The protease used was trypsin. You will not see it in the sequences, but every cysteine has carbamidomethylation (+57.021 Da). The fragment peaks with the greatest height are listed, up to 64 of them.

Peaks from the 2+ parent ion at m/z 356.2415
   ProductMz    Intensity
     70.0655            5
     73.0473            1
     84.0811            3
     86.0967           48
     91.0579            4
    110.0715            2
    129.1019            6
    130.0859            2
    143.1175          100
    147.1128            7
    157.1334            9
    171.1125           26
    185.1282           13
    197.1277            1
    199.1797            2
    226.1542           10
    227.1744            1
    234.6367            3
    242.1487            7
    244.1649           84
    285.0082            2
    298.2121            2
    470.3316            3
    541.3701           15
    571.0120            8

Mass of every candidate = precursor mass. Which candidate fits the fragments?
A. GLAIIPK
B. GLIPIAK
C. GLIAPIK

Answer: A, GLAIIPK.

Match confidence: firm
Fragment assignments:
  70.0655 Imm-P
  84.0811 Imm-K-NH3
  86.0967 Imm-L/I
  129.1019 y1-H2O
  130.0859 y1-NH3
  143.1175 a2
  147.1128 y1
  157.1334 LA-CO internal
  171.1125 b2
  185.1282 LA internal
  199.1797 II-CO internal
  226.1542 y2-H2O
  227.1744 II internal
  242.1487 b3
  244.1649 y2
  298.2121 LAI internal
  470.3316 y4
  541.3701 y5